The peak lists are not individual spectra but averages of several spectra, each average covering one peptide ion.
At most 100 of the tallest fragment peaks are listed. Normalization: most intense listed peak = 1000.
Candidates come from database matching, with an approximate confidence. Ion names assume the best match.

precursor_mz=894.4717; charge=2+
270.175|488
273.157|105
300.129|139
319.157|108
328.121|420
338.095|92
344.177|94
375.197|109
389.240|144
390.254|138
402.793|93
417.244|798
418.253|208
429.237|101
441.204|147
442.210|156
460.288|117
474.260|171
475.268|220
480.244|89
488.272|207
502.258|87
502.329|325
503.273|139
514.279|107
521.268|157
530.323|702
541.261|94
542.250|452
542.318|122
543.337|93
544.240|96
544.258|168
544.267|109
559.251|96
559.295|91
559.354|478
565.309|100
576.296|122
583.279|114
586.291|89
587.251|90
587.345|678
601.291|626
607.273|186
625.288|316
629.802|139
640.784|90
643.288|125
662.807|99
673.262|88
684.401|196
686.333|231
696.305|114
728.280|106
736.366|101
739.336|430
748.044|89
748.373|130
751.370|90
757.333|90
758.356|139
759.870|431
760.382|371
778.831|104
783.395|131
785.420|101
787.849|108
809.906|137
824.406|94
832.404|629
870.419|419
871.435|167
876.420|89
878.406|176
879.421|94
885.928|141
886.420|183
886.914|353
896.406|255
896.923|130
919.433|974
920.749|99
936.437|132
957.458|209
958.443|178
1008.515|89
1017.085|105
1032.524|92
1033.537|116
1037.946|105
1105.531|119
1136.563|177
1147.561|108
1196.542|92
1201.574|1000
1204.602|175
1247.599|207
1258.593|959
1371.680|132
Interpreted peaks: 319.157: y3 +GDK | 503.273: y5 +AL | 748.373: y7 +MN | 936.437: y9 +TS | 1201.574: y12 +PPA | 601.291: y12^2+ | 1258.593: y13 +G | 629.802: y13^2+ | 1371.680: y14 +L | 686.333: y14^2+ | 759.870: y15^2+ +F | 270.175: b3 +GIV | 417.244: b4 +F | 530.323: b5 +L | 587.345: b6 +G | 684.401: b7 +P | 544.258: y11-NH3^2+ | 751.370: y15-NH3^2+ | 502.329: a5 | 559.354: a6 | 885.928: precursor-NH3^2+ | 418.253: b4 M+1 | 760.382: y15^2+ M+1 | 886.420: precursor-NH3^2+ M+1 | 886.914: precursor-NH3^2+ M+2
Call: GIVFLGPPATSMNALGDK, probability 0.99
Chemical formula: C80H130N20O24S; Monoisotopic mass: 1786.9288 Da; Share of listed intensity explained: 43%; Backbone bonds with an ion: 9 of 17; Order not shown by the fragments: G1-V3, P8-A9, T10-S11, M12-N13, A14-L15, G16-K18

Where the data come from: The sample was obtained from Zea mays. Peptides were fragmented with CID.